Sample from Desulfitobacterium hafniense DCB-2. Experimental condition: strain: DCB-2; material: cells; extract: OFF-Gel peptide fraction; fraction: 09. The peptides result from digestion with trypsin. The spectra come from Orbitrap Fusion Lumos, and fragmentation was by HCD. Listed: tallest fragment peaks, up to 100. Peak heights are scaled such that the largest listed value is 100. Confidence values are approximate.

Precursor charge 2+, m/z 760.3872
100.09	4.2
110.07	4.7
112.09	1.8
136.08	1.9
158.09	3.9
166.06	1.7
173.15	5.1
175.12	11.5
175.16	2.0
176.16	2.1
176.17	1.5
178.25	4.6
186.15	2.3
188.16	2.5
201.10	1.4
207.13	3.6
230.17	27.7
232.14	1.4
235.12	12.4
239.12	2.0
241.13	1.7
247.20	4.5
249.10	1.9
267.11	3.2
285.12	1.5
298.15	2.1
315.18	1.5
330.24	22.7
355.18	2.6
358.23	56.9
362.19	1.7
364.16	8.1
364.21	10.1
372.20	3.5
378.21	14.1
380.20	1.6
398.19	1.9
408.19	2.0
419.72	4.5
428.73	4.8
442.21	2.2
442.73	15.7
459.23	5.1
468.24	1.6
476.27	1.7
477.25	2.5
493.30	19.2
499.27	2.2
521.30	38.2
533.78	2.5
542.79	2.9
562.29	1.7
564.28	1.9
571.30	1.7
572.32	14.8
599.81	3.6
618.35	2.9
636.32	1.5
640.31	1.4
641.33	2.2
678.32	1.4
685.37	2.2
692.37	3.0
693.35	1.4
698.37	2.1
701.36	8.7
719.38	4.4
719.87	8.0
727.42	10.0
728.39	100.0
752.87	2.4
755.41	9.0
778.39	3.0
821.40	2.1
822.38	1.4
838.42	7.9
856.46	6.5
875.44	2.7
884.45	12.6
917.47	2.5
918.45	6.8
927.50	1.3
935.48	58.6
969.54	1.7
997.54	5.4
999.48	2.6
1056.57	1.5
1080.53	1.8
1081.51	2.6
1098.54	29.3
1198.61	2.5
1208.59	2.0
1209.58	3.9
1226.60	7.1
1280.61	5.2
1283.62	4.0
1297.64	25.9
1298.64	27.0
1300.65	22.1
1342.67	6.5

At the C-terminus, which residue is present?
R = arginine.

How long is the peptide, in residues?
The peptide has 11 residues.

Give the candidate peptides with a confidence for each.
(tmt)-QYPHELSGGM(ox)R - very strong

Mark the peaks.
{"imm. H": 110.07, "imm. R-17": 112.09, "imm. Y": 136.08, "y1-17": 158.09, "y1": 175.12, "tag ion": 230.17, "y3-64": 315.18, "a1": 330.24, "b1": 358.23, "int. HEL-18": 362.19, "int. PHE": 364.16, "y4-64": 372.20, "int. HEL": 380.20, "int. YPH": 398.19, "b5^2": 442.73, "y5-64": 459.23, "int. PHEL": 477.25, "a2": 493.30, "b6^2": 499.27, "b2": 521.30, "b7-18^2": 533.78, "b7^2": 542.79, "b8-18^2": 562.29, "int. PHELS": 564.28, "b8^2": 571.30, "y6-64": 572.32, "b9^2": 599.81, "b3": 618.35, "y6": 636.32, "y7-64": 701.36, "a4": 727.42, "parent-64^2": 728.39, "b4": 755.41, "y8-64": 838.42, "a5": 856.46, "b5": 884.45, "y9-64": 935.48, "a6": 969.54, "b6": 997.54, "y9": 999.48, "y10-64": 1098.54, "b9": 1198.61}

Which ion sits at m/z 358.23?
m/z 358.23 represents b1, namely the first residue (Q), charge 1+.

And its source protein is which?
Oligopeptide/dipeptide ABC transporter, ATPase subunit (Dhaf_3018, B8FZY0), residues 151 to 161.